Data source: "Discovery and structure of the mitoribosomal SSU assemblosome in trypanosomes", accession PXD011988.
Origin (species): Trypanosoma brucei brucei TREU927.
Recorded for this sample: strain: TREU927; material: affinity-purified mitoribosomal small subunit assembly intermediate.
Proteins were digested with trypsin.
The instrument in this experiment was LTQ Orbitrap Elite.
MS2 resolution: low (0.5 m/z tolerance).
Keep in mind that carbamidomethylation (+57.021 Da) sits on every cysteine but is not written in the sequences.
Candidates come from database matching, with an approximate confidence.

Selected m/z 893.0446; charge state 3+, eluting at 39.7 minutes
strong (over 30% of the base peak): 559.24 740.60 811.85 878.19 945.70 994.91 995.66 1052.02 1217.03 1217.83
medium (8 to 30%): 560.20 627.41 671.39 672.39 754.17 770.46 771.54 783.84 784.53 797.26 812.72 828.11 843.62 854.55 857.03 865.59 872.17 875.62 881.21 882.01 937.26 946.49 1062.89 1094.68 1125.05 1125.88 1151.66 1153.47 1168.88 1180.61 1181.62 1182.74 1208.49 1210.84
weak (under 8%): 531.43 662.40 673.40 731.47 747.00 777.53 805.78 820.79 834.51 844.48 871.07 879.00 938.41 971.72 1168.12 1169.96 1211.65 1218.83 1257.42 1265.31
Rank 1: QEGNFIVCYSPSSGDVCDSGSFHK
Posterior probability: 0.99
PTMs: only the fixed ones | Elemental formula: C113H165N31O41S2 | Mass error: -3.8 ppm | Backbone bonds with an ion: 12 of 23 | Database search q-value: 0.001 | Organism: Trypanosoma brucei | Neutral mass: 2676.112 Da
Peak annotations:
ion	m/z
y17++	945.70
y18++	994.91
y14++	740.60
b5-NH3	559.24
y16++	865.59
y8	937.26
b6-NH3	672.39
y11	1208.49
b7-H2O	770.46
y22++	1210.84
b6-H2O	671.39
y15++	783.84
b5-NH3 M+1	560.20
y20++	1125.05
y10	1151.66
y6	662.40
y14-H2O++	731.47
y8 M+1	938.41
b16++	871.07
b6-NH3 M+1	673.40
y7	777.53